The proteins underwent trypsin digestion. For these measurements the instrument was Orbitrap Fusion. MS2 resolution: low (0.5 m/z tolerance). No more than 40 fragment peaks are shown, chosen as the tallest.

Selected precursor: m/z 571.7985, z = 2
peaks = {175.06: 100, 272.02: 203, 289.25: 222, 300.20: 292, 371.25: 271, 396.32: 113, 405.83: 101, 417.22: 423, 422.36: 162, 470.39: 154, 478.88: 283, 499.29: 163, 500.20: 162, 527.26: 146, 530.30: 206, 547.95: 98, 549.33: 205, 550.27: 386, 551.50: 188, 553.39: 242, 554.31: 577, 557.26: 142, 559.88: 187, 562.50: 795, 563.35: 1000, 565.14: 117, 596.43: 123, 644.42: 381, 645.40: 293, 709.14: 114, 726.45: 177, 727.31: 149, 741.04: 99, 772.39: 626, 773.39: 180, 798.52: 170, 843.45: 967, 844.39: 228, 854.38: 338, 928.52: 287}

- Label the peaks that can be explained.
  y1 +R	175.06
y2 +N	289.25
y3 +Q	417.22
y4 +I	530.30
y5 +N	644.42
y6 +Q	772.39
y7 +A	843.45
y7++	422.36
y8++ +I	478.88
b3 +DAI	300.20
b4 +A	371.25
b5 +Q	499.29
b7 +NI	726.45
b8 +Q	854.38
precursor-H2O++	562.50
y6 iso1	773.39
y7 iso1	844.39

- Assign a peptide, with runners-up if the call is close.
  DAIAQNIQNR
Conf.: confident, 99%

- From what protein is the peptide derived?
  serine--tRNA ligase (KP509_30G073100, A0A8T2R3W0), residues 110 to 119.